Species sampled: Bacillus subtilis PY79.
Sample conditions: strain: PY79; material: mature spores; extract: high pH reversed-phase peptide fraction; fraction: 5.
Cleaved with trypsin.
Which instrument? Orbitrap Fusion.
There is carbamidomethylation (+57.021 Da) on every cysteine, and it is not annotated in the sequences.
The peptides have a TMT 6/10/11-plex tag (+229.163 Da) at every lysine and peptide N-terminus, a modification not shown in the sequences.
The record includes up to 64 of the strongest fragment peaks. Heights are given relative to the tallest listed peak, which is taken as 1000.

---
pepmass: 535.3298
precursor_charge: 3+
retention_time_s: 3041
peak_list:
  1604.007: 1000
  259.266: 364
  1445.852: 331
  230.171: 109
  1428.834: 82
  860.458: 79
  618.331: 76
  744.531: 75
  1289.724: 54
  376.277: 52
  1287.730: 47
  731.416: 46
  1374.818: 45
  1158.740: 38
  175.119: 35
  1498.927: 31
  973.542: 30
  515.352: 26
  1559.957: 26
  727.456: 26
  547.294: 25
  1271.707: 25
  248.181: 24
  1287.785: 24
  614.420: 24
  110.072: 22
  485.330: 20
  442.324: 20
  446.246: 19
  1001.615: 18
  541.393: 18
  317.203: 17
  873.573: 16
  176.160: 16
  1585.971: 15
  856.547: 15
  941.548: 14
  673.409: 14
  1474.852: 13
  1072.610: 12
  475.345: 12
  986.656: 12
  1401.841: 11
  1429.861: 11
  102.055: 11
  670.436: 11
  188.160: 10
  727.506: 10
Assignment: SETALELVKR [high, 99%]
Modified residues: only the fixed ones
Formula: C65[13C]8H128N16[15N]2O21
Calculated mass: 1602.9711 Da
Intensity explained: 23%
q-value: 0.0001
Source protein: HPr kinase/phosphorylase (hprK, O34483)
Position in protein: 160-169
Species: Bacillus subtilis
Neutral mass: 1602.968 Da
Interpreted peaks: 102.055 is imm. E, 175.119 is y1, 230.171 is intact tag, 317.203 is b1, 446.246 is b2, 515.352 is y2-17, 547.294 is b3, 614.420 is y3-17, 618.331 is b4, 727.506 is y4-17, 731.416 is b5, 744.531 is y4, 856.547 is y5-17, 860.458 is b6, 873.573 is y5, 973.542 is b7, 986.656 is y6, 1072.610 is b8, 1158.740 is y8, 1287.785 is y9, 1429.861 is b9